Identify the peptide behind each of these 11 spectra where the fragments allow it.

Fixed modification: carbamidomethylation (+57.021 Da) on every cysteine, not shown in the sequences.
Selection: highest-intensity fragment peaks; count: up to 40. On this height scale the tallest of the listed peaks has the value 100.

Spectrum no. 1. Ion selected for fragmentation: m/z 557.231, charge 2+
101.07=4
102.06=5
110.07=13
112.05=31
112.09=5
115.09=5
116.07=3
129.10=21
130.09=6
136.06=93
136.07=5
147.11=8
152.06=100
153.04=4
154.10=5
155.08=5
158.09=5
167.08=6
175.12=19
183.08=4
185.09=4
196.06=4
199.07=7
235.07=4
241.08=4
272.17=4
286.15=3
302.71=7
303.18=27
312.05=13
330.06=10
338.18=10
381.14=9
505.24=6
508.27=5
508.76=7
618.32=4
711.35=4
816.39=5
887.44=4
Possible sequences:
* QAS[Phospho]ELSDQR: firm, 99%
Fragment ions: 101.07 a1, 102.06 imm(E), 112.09 imm(R-NH3), 158.09 y1-NH3, 175.12 y1, 183.08 b2-NH3, 286.15 y2-NH3, 303.18 y2, 505.24 y4, 618.32 y5, 816.39 y7-H3PO4, 887.44 y8-H3PO4

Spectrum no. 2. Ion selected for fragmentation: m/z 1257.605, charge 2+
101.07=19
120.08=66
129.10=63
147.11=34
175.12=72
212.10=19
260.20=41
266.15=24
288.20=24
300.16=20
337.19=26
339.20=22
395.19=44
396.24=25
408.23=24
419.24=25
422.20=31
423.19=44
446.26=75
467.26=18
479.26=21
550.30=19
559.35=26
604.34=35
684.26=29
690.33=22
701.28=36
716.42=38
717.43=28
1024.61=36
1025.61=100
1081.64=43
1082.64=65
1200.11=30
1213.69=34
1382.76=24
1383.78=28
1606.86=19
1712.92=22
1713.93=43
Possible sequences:
* QES[Phospho]IAEAVSHEVEPIQQIGELK: good, 85%
Fragment ions: 101.07 a1, 129.10 y1-H2O, 147.11 y1, 260.20 y2, 300.16 EAV internal, 339.20 PIQ internal, 446.26 y4, 467.26 PIQQ internal, 559.35 y5, 1025.61 y9, 1382.76 y12, 1606.86 y14

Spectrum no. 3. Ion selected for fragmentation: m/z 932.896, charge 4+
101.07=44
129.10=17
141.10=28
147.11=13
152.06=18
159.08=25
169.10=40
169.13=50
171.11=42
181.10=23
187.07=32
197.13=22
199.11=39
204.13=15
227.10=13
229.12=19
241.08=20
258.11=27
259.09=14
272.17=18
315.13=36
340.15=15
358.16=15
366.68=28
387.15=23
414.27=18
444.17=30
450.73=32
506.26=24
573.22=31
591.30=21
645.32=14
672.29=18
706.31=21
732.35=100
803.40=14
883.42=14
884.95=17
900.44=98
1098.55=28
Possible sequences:
* DAQEEVEAPVPEDSHNADETAGSAT[Phospho]PTPAPESNGTK: fair, 80%
Fragment ions: 101.07 imm(Q), 129.10 y1-H2O, 141.10 AP-CO internal, 147.11 y1, 159.08 a2, 169.10 AP internal, 169.13 PV-CO internal, 171.11 PT-CO internal, 181.10 PT-H2O internal, 187.07 b2, 197.13 PV internal, 199.11 PT internal, 227.10 PE internal, 229.12 EV internal, 241.08 EE-H2O internal, 258.11 QE internal, 259.09 EE internal, 315.13 b3, 358.16 y7-NH3++, 366.68 y7++, 387.15 QEE internal, 444.17 b4, 450.73 y9++, 506.26 y5, 573.22 b5, 591.30 y12-H3PO4++, 672.29 b6, 732.35 y7, 803.40 y8, 883.42 y9-NH3, 900.44 y9, 1098.55 y11

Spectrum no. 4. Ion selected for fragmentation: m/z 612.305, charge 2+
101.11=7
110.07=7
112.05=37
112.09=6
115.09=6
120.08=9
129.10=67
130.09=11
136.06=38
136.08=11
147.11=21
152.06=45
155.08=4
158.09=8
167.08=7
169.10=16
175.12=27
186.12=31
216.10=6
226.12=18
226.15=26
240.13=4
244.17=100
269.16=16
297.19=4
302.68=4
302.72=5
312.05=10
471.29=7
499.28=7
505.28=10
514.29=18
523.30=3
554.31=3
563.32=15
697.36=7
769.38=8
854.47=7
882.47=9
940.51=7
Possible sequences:
* KGT[Phospho]GTLDNLPK: tentative, 55%
* KGTGT[Phospho]LDNLPK: tentative, 40%
Fragment ions under the best match: 101.11 a1, 129.10 y1-H2O, 130.09 y1-NH3, 147.11 y1, 169.10 b2-NH3, 186.12 b2, 226.15 y2-H2O, 244.17 y2, 269.16 b3-H3PO4, 471.29 y4, 563.32 precursor-H3PO4++, 769.38 b8-H3PO4, 882.47 b9-H3PO4, 940.51 y9-H3PO4

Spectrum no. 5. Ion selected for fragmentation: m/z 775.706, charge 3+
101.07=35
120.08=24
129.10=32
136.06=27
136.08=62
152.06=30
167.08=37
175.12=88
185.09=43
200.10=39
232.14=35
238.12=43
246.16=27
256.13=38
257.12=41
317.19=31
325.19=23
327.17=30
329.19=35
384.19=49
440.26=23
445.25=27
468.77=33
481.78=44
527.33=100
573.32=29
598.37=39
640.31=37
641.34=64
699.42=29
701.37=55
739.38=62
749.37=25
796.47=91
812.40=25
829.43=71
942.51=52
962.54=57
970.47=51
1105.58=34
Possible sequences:
* S[Phospho]VSAGQQVPSAQYLQQQQAAR: fair, 70%
* SVS[Phospho]AGQQVPSAQYLQQQQAAR: speculative, 25%
Fragment ions under the best match: 101.07 imm(Q), 136.08 imm(Y), 167.08 PS-H2O internal, 175.12 y1, 185.09 PS internal, 200.10 AQ internal, 246.16 y2, 256.13 b3-H3PO4, 257.12 QQ internal, 317.19 y3, 325.19 QVP internal, 327.17 b4-H3PO4, 384.19 b5-H3PO4, 445.25 y4, 573.32 y5, 640.31 b7-H3PO4, 701.37 y6, 739.38 b8-H3PO4, 812.40 y7-NH3, 829.43 y7, 942.51 y8, 1105.58 y9

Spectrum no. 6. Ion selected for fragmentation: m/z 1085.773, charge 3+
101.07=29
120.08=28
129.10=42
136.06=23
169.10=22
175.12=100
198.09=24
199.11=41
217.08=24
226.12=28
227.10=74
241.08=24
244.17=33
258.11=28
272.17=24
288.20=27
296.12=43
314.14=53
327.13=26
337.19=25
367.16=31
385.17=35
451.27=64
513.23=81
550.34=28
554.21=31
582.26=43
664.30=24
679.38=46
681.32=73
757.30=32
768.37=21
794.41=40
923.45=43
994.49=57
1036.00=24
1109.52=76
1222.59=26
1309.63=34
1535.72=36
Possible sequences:
* S[Phospho]VSEQSVPESAQEDS[Phospho]PESLDAEDEVYIR: speculative, 35%
* S[Phospho]VSEQS[Phospho]VPESAQEDSPESLDAEDEVYIR: speculative, 25%
* S[Phospho]VSEQSVPES[Phospho]AQEDSPESLDAEDEVYIR: speculative, 10%
* SVS[Phospho]EQSVPESAQEDS[Phospho]PESLDAEDEVYIR: speculative, 10%
Fragment ions under the best match: 101.07 imm(Q), 169.10 b2-H3PO4, 175.12 y1, 199.11 PE-CO internal, 217.08 SE internal, 227.10 PE internal, 258.11 EQ internal, 288.20 y2, 296.12 PES-H2O internal, 314.14 PES internal, 385.17 b4-H3PO4, 451.27 y3, 513.23 b5-H3PO4, 550.34 y4, 679.38 y5, 768.37 y13++, 794.41 y6, 923.45 y7, 994.49 y8, 1109.52 y9, 1222.59 y10, 1309.63 y11, 1535.72 y13

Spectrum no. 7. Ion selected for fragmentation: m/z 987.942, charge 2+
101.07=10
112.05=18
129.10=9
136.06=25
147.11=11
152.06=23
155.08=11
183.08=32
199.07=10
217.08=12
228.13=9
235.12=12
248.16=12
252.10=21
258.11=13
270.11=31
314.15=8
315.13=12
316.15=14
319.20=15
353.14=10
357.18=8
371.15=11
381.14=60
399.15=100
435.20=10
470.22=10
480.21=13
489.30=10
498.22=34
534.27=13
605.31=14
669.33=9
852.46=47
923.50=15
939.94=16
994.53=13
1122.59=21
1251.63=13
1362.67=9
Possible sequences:
* [Acetyl]-SAS[Phospho]EVQEGAAAPHEAVATK: fair, 65%
* [Acetyl]-S[Phospho]ASEVQEGAAAPHEAVATK: speculative, 35%
Fragment ions under the best match: 101.07 imm(Q), 129.10 y1-H2O, 147.11 y1, 183.08 b2-H2O, 228.13 VQ internal, 235.12 PH internal, 248.16 y2, 258.11 QE internal, 270.11 b3-H3PO4, 315.13 QEG internal, 319.20 y3, 357.18 EVQ internal, 399.15 b4-H3PO4, 435.20 APHE internal, 489.30 y5, 498.22 b5-H3PO4, 534.27 PHEAV internal, 605.31 PHEAVA internal, 852.46 y8, 923.50 y9, 994.53 y10, 1122.59 y12, 1251.63 y13, 1362.67 y14-NH3

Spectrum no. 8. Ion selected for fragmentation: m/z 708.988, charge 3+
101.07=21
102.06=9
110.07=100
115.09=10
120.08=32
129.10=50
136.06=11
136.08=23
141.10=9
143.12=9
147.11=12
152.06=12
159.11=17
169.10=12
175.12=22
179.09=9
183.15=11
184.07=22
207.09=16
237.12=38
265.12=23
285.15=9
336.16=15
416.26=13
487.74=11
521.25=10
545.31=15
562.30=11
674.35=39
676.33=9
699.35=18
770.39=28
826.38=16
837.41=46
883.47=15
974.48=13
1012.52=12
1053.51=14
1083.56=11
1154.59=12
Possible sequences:
* S[Phospho]VSHQYAAINHYEELAGR: good, 85%
* SVS[Phospho]HQYAAINHYEELAGR: speculative, 10%
Fragment ions under the best match: 101.07 imm(Q), 102.06 imm(E), 110.07 imm(H), 136.08 imm(Y), 169.10 b2-H3PO4, 175.12 y1, 416.26 y4, 487.74 y8++, 521.25 b5-H3PO4, 545.31 y5, 674.35 y6, 676.33 precursor-H3PO4+++, 826.38 b8-H3PO4, 837.41 y7, 974.48 y8, 1053.51 b10-H3PO4

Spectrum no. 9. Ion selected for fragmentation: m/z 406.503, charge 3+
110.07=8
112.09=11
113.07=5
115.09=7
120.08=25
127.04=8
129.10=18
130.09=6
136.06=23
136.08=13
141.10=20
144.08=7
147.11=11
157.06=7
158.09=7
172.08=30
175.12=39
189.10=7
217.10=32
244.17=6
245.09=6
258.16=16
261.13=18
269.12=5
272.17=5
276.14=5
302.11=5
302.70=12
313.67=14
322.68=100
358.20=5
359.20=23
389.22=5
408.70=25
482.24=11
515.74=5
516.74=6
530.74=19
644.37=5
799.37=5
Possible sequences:
* SS[Phospho]FGDERPSR: fair, 75%
* S[Phospho]SFGDERPSR: speculative, 20%
Fragment ions under the best match: 112.09 imm(R-NH3), 120.08 imm(F), 157.06 b2-H3PO4, 158.09 y1-NH3, 175.12 y1, 258.16 y4++, 313.67 y5-H2O++, 322.68 y5++, 359.20 y3, 408.70 y7++, 482.24 y8++, 516.74 y9-H3PO4++, 799.37 y7-NH3

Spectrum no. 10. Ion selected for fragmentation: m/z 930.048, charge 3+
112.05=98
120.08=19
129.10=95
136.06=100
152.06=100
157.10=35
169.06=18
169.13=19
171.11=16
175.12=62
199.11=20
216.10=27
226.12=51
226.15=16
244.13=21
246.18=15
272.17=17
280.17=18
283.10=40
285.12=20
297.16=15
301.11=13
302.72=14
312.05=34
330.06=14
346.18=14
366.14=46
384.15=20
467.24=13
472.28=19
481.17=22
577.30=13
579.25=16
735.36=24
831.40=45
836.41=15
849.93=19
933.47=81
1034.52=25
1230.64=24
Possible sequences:
* EGNTDPS[Phospho]STSHPTS[Phospho]PVTPTSASSLDR: speculative, 15%
* EGNTDPSS[Phospho]TSHPTS[Phospho]PVTPTSASSLDR: speculative, 15%
* EGNTDPSSTS[Phospho]HPTS[Phospho]PVTPTSASSLDR: speculative, 15%
* EGNTDPSSTSHPT[Phospho]S[Phospho]PVTPTSASSLDR: speculative, 5%
Fragment ions under the best match: 169.06 b2-H2O, 175.12 y1, 283.10 b3-H2O, 301.11 b3, 384.15 b4-H2O, 467.24 y9++, 577.30 y5, 735.36 y7, 836.41 y8, 933.47 y9, 1034.52 y10, 1230.64 y12

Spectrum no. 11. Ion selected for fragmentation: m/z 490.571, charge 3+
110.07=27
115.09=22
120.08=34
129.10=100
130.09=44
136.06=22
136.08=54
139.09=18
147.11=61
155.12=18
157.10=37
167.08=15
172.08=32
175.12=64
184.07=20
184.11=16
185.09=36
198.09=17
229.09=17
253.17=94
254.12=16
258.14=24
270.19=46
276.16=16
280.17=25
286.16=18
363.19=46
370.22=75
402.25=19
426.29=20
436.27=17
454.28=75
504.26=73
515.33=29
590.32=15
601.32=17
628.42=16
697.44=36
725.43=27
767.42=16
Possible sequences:
* YGRPLTT[Phospho]PPMTR: tentative, 50%
* YGRPLT[Phospho]TPPMTR: speculative, 35%
Fragment ions under the best match: 136.08 imm(Y), 175.12 y1, 504.26 y4, 601.32 y5

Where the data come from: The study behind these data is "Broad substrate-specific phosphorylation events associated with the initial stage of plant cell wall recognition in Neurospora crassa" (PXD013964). Species: Neurospora crassa. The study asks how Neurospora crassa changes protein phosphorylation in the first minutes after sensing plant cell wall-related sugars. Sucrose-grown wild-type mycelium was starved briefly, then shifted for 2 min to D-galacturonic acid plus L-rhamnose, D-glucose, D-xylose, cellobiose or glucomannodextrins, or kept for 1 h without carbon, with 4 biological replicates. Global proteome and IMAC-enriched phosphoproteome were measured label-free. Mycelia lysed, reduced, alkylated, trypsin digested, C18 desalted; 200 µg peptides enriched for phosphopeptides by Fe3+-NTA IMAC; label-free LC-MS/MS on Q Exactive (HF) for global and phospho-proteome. The proteins underwent trypsin digestion.